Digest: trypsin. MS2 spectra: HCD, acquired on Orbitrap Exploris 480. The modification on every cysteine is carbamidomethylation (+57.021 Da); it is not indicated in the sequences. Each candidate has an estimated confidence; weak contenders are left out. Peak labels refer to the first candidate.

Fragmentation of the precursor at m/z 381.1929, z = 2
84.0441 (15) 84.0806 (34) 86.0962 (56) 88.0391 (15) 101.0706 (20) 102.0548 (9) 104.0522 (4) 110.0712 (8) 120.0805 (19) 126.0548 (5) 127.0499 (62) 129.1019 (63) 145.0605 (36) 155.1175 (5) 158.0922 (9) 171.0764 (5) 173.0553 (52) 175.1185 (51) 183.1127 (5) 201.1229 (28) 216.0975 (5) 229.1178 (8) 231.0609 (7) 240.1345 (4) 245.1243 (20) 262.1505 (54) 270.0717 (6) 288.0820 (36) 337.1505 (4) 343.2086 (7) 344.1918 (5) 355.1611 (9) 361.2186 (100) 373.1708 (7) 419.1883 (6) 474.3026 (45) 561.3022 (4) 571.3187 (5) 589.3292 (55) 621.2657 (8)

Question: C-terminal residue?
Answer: R (arginine).

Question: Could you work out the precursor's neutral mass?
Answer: The m/z less the proton mass (1.00728), all multiplied by 2, is 760.371 Da.

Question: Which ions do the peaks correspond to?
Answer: y1 at 175.12; y2 at 262.15; y3 at 361.22; y4 at 474.30; y5 at 589.33; b2 at 173.06; b3 at 288.08; y1-NH3 at 158.09; y2-NH3 at 245.12; y3-H2O at 343.21; y3-NH3 at 344.19; y5-H2O at 571.32; b3-H2O at 270.07; a2 at 145.06; internal-DL-CO at 201.12; internal-DL at 229.12; internal-DD at 231.06; immonium L/I at 86.10; immonium D at 88.04

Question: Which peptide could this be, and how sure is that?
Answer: {"GDDLVSR": 0.99}

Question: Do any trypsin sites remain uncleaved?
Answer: No missed cleavages.